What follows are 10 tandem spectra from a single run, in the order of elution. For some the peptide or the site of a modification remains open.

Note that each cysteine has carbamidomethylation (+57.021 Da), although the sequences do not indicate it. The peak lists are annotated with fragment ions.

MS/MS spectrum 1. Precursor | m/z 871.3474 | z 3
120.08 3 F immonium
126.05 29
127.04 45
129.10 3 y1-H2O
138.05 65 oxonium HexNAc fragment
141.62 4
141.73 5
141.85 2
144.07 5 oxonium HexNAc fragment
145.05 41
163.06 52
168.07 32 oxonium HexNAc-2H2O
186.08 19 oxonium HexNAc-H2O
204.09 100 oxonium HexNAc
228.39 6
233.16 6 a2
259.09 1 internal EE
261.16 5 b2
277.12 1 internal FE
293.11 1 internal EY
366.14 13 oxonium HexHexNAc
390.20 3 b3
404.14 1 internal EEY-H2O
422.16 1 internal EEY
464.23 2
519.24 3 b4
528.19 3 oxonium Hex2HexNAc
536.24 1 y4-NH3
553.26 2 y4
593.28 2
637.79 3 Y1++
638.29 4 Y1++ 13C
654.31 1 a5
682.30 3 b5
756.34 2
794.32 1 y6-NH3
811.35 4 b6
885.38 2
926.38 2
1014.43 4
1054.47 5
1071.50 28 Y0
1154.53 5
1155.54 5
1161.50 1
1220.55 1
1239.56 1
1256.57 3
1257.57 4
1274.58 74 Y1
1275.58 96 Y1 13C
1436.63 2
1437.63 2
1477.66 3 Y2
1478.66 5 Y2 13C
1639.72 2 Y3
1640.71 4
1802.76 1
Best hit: LFEEYEN[Glycan:HexNAc2Hex7]K (90%)
Formula: C107H166N12O62 | Monoisotopic mass: 2611.0206 Da

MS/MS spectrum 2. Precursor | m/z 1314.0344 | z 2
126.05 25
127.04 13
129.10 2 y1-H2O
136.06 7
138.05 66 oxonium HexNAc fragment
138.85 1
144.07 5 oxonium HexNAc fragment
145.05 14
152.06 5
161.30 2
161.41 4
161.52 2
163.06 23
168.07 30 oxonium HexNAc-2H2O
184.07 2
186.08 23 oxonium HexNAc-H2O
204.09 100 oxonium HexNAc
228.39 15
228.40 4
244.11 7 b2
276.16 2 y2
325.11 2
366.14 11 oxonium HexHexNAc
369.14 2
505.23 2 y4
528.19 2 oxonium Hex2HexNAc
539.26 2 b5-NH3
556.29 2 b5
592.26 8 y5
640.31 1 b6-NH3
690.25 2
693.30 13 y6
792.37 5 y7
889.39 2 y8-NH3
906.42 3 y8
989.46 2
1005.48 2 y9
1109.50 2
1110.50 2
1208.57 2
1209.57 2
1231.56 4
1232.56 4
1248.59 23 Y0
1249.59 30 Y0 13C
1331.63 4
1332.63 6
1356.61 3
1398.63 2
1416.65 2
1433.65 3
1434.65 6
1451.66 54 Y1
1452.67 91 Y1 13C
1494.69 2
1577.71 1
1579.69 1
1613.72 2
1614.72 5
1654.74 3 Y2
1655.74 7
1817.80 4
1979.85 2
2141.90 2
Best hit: GWVN[Glycan:HexNAc2Hex6]VTSNDEK (90%)
Formula: C105H167N17O60 | Monoisotopic mass: 2626.0539 Da

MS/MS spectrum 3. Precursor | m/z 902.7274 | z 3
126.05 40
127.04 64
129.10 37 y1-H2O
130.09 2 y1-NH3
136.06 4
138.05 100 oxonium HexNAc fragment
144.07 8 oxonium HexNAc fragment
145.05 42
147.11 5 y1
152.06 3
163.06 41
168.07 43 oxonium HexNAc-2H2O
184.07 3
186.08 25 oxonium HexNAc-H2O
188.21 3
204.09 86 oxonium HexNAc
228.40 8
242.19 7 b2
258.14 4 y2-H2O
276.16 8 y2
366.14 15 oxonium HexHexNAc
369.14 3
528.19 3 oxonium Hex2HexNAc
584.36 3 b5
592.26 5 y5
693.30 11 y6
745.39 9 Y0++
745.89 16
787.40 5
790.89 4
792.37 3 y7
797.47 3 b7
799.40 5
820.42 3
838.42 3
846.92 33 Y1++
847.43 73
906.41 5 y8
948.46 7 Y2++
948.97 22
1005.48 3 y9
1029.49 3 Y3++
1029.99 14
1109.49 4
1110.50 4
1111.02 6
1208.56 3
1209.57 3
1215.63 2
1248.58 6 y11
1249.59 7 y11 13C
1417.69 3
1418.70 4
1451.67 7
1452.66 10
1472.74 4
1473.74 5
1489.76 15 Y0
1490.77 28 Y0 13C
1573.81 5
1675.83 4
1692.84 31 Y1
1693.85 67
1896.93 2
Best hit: IKGWVNVTSNDEK plus an N-glycan near 1216 Da; its composition is open (90%)

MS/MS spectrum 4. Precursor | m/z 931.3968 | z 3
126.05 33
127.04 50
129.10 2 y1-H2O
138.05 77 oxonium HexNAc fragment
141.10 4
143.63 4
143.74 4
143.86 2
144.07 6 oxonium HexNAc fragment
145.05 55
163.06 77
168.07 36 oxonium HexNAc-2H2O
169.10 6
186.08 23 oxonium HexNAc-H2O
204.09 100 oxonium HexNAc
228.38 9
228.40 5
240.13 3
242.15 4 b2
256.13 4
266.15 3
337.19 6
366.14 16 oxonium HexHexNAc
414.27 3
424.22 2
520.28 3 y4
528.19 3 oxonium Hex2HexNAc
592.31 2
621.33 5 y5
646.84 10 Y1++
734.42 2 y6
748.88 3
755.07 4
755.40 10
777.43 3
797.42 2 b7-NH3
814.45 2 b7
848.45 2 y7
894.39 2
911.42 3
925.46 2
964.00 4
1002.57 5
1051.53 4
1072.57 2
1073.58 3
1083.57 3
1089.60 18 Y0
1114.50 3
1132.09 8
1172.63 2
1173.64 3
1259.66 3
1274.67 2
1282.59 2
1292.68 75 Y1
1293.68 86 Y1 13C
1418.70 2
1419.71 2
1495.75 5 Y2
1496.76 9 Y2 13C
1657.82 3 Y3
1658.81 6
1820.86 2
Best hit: IQN[Glycan:HexNAc2Hex8]LTMIEK (90%)
Formula: C111H190N14O65S | Monoisotopic mass: 2791.1713 Da

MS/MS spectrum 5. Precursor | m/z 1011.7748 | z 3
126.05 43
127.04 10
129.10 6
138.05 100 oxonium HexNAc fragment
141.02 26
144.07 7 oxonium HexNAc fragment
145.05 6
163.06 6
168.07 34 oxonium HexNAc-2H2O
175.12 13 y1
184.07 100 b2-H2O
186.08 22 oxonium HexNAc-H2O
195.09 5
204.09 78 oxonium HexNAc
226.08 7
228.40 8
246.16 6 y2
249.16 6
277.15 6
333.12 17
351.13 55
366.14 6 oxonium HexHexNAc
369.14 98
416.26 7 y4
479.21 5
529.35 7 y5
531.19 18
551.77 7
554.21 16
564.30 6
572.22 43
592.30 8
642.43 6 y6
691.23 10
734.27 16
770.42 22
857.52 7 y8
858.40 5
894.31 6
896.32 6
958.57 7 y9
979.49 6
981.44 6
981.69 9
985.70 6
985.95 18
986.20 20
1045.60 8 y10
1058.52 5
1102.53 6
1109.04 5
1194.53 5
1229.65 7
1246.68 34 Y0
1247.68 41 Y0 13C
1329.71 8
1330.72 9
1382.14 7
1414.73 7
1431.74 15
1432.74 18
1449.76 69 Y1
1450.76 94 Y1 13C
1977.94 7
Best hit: N[Glycan:HexNAc4Hex6]SSTNTLLAVAR picked at isotope +2 (90%)
Formula: C119H203N21O69 | Monoisotopic mass: 3030.3021 Da

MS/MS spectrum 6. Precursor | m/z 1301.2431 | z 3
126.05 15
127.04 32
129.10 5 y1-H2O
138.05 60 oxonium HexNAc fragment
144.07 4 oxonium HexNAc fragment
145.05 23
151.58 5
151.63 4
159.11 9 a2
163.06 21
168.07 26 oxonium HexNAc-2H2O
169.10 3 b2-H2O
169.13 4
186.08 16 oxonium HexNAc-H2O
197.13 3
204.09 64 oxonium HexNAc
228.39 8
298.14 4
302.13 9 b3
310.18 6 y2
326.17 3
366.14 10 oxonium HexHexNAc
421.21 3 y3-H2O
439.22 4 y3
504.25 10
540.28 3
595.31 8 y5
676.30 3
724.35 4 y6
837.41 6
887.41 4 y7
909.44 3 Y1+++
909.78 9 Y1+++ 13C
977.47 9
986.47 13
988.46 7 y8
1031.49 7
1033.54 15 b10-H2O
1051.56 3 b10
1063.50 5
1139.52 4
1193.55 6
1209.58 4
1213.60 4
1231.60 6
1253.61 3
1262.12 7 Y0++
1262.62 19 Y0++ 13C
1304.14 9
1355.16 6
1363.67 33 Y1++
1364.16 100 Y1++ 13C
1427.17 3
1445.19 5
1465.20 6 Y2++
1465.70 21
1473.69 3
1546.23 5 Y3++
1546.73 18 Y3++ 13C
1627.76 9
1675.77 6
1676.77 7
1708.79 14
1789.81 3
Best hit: SVDITNGVKHPN[Glycan:HexNAc2Hex6]SSVTYEGVEYK (90%)
Formula: C162H257N31O79 | Monoisotopic mass: 3900.7046 Da

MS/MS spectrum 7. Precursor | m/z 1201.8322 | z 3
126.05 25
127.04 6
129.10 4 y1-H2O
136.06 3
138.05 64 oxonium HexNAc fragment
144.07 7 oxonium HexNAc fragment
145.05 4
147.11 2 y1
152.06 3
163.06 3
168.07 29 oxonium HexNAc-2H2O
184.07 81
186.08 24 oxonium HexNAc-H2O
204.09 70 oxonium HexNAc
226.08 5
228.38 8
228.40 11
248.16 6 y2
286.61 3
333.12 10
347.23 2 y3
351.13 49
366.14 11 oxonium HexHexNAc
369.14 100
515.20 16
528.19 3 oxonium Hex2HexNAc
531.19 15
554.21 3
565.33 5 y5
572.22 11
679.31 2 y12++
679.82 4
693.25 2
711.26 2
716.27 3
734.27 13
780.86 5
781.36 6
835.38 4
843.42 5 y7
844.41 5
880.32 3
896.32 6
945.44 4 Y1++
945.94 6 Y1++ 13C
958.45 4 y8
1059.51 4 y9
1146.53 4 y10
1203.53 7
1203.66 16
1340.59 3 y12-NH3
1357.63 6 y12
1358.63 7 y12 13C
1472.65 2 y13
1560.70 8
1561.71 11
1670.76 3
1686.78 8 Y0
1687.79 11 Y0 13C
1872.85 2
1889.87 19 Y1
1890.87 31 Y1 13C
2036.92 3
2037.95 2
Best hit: LTDPNSTDYDFAVTK, glycosylated (about 1915 Da of glycan, composition uncertain), taking the precursor as the M+2 isotope peak (90%)

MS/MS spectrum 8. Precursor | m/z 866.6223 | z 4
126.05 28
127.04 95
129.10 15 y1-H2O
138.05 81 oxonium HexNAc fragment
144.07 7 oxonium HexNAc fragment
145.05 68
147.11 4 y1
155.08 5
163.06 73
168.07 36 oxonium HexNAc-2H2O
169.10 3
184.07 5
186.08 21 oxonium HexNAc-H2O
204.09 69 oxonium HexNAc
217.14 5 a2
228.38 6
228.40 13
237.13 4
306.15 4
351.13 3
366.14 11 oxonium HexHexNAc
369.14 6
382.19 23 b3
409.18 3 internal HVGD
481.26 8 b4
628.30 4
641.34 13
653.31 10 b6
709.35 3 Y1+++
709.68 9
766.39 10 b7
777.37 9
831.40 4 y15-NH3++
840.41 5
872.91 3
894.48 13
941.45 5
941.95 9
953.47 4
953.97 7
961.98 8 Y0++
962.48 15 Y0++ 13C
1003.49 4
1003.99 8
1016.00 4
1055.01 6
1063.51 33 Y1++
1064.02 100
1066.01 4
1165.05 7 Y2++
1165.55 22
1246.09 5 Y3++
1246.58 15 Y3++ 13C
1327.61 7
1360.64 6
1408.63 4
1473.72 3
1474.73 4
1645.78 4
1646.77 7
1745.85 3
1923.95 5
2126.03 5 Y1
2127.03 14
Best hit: MIHVGDLPFHN[Glycan:HexNAc2Hex7]GTEVEK (90%)
Formula: C143H227N25O71S | Monoisotopic mass: 3462.4641 Da

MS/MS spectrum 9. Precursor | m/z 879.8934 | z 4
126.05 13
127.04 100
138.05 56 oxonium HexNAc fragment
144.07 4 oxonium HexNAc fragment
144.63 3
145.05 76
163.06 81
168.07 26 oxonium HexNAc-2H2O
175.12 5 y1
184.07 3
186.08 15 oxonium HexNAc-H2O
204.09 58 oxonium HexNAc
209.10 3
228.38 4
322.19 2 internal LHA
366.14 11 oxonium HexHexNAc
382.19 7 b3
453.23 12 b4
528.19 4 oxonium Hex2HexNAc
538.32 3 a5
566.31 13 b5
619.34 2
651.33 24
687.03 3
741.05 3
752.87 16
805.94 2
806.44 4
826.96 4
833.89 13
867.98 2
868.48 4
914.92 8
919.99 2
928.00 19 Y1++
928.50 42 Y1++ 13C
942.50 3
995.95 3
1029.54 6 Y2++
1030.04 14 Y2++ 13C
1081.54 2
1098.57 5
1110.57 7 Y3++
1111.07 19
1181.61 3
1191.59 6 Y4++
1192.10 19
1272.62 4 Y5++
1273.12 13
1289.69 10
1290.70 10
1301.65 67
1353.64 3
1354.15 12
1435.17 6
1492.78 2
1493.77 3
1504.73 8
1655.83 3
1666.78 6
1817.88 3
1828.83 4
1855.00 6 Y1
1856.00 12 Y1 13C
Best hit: MLHALPHIN[Glycan:HexNAc2Hex9]VTLHR (90%)
Formula: C144H238N26O72S | Monoisotopic mass: 3515.5482 Da

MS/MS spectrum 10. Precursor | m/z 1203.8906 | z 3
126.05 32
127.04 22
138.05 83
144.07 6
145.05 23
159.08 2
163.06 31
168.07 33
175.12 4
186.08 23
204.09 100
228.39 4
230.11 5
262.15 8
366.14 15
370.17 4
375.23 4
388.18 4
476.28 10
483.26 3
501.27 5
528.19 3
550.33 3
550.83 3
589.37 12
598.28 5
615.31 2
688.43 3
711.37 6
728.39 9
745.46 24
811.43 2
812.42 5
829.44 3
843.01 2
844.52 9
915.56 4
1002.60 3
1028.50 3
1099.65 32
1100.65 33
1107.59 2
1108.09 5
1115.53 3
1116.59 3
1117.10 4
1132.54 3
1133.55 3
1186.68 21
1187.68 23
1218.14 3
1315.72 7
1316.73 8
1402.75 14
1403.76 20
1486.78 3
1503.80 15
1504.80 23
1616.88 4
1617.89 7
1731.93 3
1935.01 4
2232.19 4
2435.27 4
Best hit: no confident match

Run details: Organisms in this study: Spodoptera frugiperda and Trichoplusia ni. Recorded for this sample: strain: Sf9; material: whole cell lysate; medium: IPL-41 medium without additives; time: 4 days; extract: tryptic glycopeptides, IP-HILIC enriched; fraction: IP-HILIC fraction 35. Proteins were proteolysed with trypsin. MS instrument: Orbitrap Exploris 480.